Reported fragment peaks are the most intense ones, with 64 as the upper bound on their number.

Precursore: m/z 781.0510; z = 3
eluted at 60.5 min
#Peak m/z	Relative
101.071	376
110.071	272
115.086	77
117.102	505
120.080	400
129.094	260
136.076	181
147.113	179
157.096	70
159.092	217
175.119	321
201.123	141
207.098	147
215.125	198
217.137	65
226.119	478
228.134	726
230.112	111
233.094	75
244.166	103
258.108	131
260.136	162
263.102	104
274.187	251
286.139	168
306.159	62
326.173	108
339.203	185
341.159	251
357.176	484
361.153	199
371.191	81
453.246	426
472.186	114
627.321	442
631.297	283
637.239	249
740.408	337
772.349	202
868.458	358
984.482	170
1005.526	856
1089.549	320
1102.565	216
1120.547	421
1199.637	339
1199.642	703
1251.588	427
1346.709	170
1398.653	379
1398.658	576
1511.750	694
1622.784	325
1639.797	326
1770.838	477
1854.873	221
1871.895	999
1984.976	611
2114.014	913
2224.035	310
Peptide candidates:
- VQELTMQLFMDHQLHSEVR (prob. 99%)
Modifications: none; Elemental formula: C101H161N29O31S2; Monoisotopic mass: 2340.1355 Da; Error: -1.8 ppm; Cleavages seen: 15 of 18; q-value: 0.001; Stretches of unproven order: V1-Q2, H15-E17
Fragment ions:
imm Q 101.071
imm H 110.071
imm F 120.080
y1 175.119
b2 228.134
internal QE-CO 230.112
internal TM 233.094
internal QE 258.108
y2 274.187
b3 357.176
internal TMQ 361.153
internal QEL 371.191
y5 627.321
y6 740.408
y7 868.458
y16-NH3²⁺ 984.482
y8 1005.526
y9 1120.547
y10 1251.588
y11 1398.658
y12 1511.750
y13-NH3 1622.784
y13 1639.797
y14 1770.838
y15-NH3 1854.873
y15 1871.895
y16 1984.976
y17 2114.014

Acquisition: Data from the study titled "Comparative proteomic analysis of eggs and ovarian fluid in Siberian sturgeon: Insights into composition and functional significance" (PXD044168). organism=Acipenser baerii. Digestion enzyme: trypsin. These spectra were measured on Orbitrap Exploris 480.